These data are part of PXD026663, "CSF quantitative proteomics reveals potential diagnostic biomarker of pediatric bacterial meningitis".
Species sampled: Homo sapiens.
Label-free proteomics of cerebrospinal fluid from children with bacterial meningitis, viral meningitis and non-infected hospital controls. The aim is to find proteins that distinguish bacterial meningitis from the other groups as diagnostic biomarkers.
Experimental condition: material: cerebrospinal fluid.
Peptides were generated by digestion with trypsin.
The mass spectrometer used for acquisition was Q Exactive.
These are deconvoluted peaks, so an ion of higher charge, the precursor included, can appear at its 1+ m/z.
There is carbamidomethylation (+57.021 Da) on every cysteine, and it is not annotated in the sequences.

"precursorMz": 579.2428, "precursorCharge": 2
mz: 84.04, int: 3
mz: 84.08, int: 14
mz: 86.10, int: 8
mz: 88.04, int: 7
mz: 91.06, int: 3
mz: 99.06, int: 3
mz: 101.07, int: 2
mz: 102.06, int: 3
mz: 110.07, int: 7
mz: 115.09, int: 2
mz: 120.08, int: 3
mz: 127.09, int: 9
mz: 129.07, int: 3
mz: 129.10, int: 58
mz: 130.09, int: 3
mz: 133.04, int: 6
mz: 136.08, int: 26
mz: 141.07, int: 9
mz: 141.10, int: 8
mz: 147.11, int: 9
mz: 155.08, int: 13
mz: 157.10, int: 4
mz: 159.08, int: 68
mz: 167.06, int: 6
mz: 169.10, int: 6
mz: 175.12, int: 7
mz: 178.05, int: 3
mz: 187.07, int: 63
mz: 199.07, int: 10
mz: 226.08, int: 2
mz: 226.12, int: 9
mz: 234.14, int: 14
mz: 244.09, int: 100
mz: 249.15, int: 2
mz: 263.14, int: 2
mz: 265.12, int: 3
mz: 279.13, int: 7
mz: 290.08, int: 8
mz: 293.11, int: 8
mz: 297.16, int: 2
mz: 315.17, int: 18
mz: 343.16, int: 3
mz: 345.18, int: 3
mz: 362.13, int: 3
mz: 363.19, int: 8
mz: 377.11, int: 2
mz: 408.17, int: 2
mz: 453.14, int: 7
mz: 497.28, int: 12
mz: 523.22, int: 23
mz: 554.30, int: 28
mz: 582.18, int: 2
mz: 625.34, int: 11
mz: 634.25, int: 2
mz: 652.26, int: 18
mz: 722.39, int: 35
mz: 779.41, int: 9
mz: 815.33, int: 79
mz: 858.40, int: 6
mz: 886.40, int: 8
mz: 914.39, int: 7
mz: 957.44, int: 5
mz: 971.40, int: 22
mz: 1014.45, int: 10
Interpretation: DAGVYECESK - confident
PTMs: only the fixed ones; Calculated mass: 1156.4707 Da; Share of listed intensity explained: 71%; Cleavages seen: 8 of 9; Neutral mass: 1156.471 Da; Residues the ladder does not order: D1-A2
Marked peaks: {"E-H2O immonium": 84.04, "K-NH3 immonium": 84.08, "a(1)": 88.04, "int AG-CO": 101.07, "E immonium": 102.06, "int AG": 129.07, "y(1)-H2O": 129.10, "y(1)-NH3": 130.09, "C(cam) immonium": 133.04, "Y immonium": 136.08, "y(1)": 147.11, "int GV": 157.10, "a(2)": 159.08, "b(2)": 187.07, "b(3)-H2O": 226.08, "y(2)": 234.14, "b(3)": 244.09, "int VY": 263.14, "int YE-CO": 265.12, "int EC": 290.08, "int YE": 293.11, "a(4)": 315.17, "b(4)": 343.16, "y(3)-H2O": 345.18, "y(3)": 363.19, "int CES": 377.11, "y(6)(2+)": 408.17, "int YEC": 453.14, "y(4)": 523.22, "y(5)-H2O": 634.25, "y(5)": 652.26, "y(6)": 815.33, "y(7)": 914.39, "y(8)": 971.40}